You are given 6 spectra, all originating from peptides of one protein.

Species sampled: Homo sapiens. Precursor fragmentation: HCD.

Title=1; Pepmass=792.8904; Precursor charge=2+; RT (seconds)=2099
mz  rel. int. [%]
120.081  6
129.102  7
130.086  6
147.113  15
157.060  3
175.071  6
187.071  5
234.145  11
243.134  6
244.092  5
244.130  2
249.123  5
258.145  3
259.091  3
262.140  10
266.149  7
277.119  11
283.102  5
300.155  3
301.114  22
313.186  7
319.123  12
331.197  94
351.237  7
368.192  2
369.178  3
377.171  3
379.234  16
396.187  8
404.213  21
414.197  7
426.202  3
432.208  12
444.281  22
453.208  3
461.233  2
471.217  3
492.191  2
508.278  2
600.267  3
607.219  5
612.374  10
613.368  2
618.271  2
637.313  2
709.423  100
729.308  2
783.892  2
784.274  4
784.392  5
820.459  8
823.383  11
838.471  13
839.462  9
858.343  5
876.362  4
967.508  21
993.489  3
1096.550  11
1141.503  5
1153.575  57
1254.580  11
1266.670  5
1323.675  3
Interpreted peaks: 147.113 -> y1 | 234.145 -> y2 | 331.197 -> y3 | 444.281 -> y4 | 612.374 -> y6 | 709.423 -> y7 | 838.471 -> y8 | 967.508 -> y9 | 1096.550 -> y10 | 1153.575 -> y11 | 1266.670 -> y12 | 1323.675 -> y13 | 175.071 -> b2 | 319.123 -> b4 | 432.208 -> b5 | 618.271 -> b7 | 876.362 -> b9 | 1141.503 -> b12 | 1254.580 -> b13 | 129.102 -> y1-H2O | 130.086 -> y1-NH3 | 313.186 -> y3-H2O | 820.459 -> y8-H2O | 157.060 -> b2-H2O | 244.092 -> b3-H2O | 301.114 -> b4-H2O | 414.197 -> b5-H2O | 471.217 -> b6-H2O | 600.267 -> b7-H2O | 729.308 -> b8-H2O | 858.343 -> b9-H2O | 404.213 -> a5 | 783.892 -> prec-H2O++ | 187.071 -> internal-GE | 258.145 -> internal-SGL | 259.091 -> internal-EE | 266.149 -> internal-PPA | 300.155 -> internal-LGE | 379.234 -> internal-PPAL
Proposed sequence: SSSGLGEEEPPALPSK
Confidence: near certain
Other candidates: none found

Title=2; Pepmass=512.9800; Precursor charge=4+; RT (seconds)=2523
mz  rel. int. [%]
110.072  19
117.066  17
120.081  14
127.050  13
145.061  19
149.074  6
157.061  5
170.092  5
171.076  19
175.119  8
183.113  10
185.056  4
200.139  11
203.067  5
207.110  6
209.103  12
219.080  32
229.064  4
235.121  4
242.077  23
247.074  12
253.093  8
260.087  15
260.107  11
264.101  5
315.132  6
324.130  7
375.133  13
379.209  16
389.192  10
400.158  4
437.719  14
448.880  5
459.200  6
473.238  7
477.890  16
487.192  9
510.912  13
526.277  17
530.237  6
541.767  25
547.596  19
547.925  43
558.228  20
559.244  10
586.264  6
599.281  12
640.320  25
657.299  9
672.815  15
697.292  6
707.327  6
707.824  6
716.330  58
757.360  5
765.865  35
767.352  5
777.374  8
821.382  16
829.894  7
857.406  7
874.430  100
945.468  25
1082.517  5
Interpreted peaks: 175.119 -> y1 | 379.209 -> y3 | 526.277 -> y4 | 640.320 -> y5 | 777.374 -> y6 | 389.192 -> y6++ | 874.430 -> y7 | 437.719 -> y7++ | 945.468 -> y8 | 473.238 -> y8++ | 1082.517 -> y9 | 541.767 -> y9++ | 599.281 -> y10++ | 672.815 -> y11++ | 448.880 -> y11+++ | 716.330 -> y12++ | 477.890 -> y12+++ | 765.865 -> y13++ | 510.912 -> y13+++ | 829.894 -> y14++ | 145.061 -> b2 | 260.087 -> b3 | 857.406 -> y7-NH3 | 707.327 -> y12-H2O++ | 707.824 -> y12-NH3++ | 821.382 -> y14-NH3++ | 127.050 -> b2-H2O | 242.077 -> b3-H2O | 117.066 -> a2 | 185.056 -> internal-SD-H2O | 203.067 -> internal-SD | 209.103 -> internal-HA | 219.080 -> internal-DM-CO | 247.074 -> internal-DM | 253.093 -> internal-DH | 260.107 -> internal-MQ | 324.130 -> internal-DHA | 375.133 -> internal-DMQ | 400.158 -> internal-FDH | 487.192 -> internal-SFDH | 110.072 -> Imm-H | 120.081 -> Imm-F
Proposed sequence: GSDMQVSFDHAPHNFGFR
Confidence: near certain
Other candidates: none found

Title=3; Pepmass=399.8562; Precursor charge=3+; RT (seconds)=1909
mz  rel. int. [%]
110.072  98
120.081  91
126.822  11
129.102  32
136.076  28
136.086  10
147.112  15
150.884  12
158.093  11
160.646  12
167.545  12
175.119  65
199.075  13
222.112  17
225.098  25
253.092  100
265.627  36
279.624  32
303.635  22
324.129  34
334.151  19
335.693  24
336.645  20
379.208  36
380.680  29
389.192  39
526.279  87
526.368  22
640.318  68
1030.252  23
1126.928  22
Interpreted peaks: 175.119 -> y1 | 379.208 -> y3 | 526.279 -> y4 | 640.318 -> y5 | 389.192 -> y6++ | 253.092 -> b2 | 324.129 -> b3 | 279.624 -> b5++ | 336.645 -> b6++ | 158.093 -> y1-NH3 | 380.680 -> y6-NH3++ | 225.098 -> a2 | 110.072 -> Imm-H | 120.081 -> Imm-F
Proposed sequence: DHAPHNFGFR
Confidence: near certain
Other candidates: none found

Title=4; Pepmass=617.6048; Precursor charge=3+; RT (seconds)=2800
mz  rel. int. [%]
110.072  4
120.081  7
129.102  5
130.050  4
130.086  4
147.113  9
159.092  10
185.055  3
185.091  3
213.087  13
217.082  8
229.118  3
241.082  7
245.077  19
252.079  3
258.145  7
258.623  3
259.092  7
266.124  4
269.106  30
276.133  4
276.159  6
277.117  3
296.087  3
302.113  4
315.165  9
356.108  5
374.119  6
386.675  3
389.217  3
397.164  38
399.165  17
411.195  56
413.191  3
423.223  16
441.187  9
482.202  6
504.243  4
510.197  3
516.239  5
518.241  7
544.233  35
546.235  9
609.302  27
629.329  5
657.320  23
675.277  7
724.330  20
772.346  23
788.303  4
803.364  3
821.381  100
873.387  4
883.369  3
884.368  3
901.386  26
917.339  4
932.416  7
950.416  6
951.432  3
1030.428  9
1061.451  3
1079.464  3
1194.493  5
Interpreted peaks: 147.113 -> y1 | 423.223 -> y3 | 609.302 -> y4 | 724.330 -> y5 | 821.381 -> y6 | 411.195 -> y6++ | 950.416 -> y7 | 1079.464 -> y8 | 1194.493 -> y9 | 269.106 -> b2 | 397.164 -> b3 | 544.233 -> b4 | 657.320 -> b5 | 772.346 -> b6 | 386.675 -> b6++ | 901.386 -> b7 | 1030.428 -> b8 | 129.102 -> y1-H2O | 130.086 -> y1-NH3 | 258.145 -> y2-H2O | 803.364 -> y6-H2O | 932.416 -> y7-H2O | 1061.451 -> y8-H2O | 883.369 -> b7-H2O | 516.239 -> a4 | 873.387 -> a7 | 185.091 -> internal-PD-CO | 213.087 -> internal-PD | 217.082 -> internal-DE-CO | 229.118 -> internal-ID | 241.082 -> internal-EE-H2O | 245.077 -> internal-DE | 259.092 -> internal-EE | 266.124 -> internal-HQ | 276.133 -> internal-QF | 277.117 -> internal-FE | 302.113 -> internal-DW | 356.108 -> internal-DEE-H2O | 374.119 -> internal-DEE | 389.217 -> internal-QFI | 399.165 -> internal-PDW | 413.191 -> internal-HQF | 504.243 -> internal-QFID | 546.235 -> internal-PDWF | 675.277 -> internal-PDWFE | 110.072 -> Imm-H | 120.081 -> Imm-F | 159.092 -> Imm-W
Proposed sequence: MHQFIDEEPDWFEK
Confidence: near certain
Other candidates: none found

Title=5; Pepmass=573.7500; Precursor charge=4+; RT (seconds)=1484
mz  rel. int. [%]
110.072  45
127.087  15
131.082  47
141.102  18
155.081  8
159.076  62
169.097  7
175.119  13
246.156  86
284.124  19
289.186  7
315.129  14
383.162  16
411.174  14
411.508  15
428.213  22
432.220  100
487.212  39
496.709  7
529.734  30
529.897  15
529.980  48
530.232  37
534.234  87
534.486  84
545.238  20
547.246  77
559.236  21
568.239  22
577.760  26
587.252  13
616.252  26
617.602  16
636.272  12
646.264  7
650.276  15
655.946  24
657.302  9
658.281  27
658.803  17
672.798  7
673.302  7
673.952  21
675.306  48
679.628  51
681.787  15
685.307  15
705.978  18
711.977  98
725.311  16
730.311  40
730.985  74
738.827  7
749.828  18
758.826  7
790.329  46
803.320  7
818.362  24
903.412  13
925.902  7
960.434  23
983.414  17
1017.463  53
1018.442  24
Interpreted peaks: 175.119 -> y1 | 246.156 -> y2 | 432.220 -> y4 | 547.246 -> y5 | 675.306 -> y6 | 790.329 -> y7 | 903.412 -> y8 | 960.434 -> y9 | 1017.463 -> y10 | 577.760 -> y11++ | 685.307 -> y13++ | 749.828 -> y14++ | 818.362 -> y15++ | 925.902 -> y17++ | 617.602 -> y17+++ | 983.414 -> y18++ | 655.946 -> y18+++ | 679.628 -> y19+++ | 711.977 -> y20+++ | 534.234 -> y20++++ | 730.985 -> y21+++ | 159.076 -> b2 | 657.302 -> y6-H2O | 658.281 -> y6-NH3 | 496.709 -> b10-H2O++ | 131.082 -> a2 | 127.087 -> internal-GP-CO | 141.102 -> internal-PA-CO | 155.081 -> internal-GP | 169.097 -> internal-PA | 284.124 -> internal-PAD | 636.272 -> internal-PADSQH | 110.072 -> Imm-H | 534.486 -> y20++++ isotope
Proposed sequence: TGPADSQHESQHGGLDQDGEAR
Confidence: near certain
Other candidates: none found

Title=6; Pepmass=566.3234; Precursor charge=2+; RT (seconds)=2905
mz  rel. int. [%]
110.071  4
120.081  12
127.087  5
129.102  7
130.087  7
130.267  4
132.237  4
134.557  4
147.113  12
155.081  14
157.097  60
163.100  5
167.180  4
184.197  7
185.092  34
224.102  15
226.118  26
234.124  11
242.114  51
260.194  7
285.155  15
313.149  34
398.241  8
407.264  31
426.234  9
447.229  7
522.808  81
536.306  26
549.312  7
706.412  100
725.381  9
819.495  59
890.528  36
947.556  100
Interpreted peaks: 147.113 -> y1 | 260.194 -> y2 | 407.264 -> y3 | 536.306 -> y4 | 706.412 -> y6 | 819.495 -> y7 | 890.528 -> y8 | 947.556 -> y9 | 522.808 -> y10++ | 185.092 -> b2 | 242.114 -> b3 | 313.149 -> b4 | 426.234 -> b5 | 725.381 -> b8 | 129.102 -> y1-H2O | 130.087 -> y1-NH3 | 224.102 -> b3-H2O | 157.097 -> a2 | 285.155 -> a4 | 398.241 -> a5 | 127.087 -> internal-PG-CO | 155.081 -> internal-PG | 226.118 -> internal-PGA | 120.081 -> Imm-F
Proposed sequence: SPGALGIEFLK
Confidence: near certain
Other candidates: none found

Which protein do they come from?
Interleukin-17 receptor D (IL17RD, Q8NFM7).

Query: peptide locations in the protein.
SPGALGIEFLK (99-109), GSDMQVSFDHAPHNFGFR (211-228), DHAPHNFGFR (219-228), MHQFIDEEPDWFEK (549-562), TGPADSQHESQHGGLDQDGEAR (613-634), SSSGLGEEEPPALPSK (698-713).

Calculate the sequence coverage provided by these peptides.
That is 81 of 739 residues, so 11%.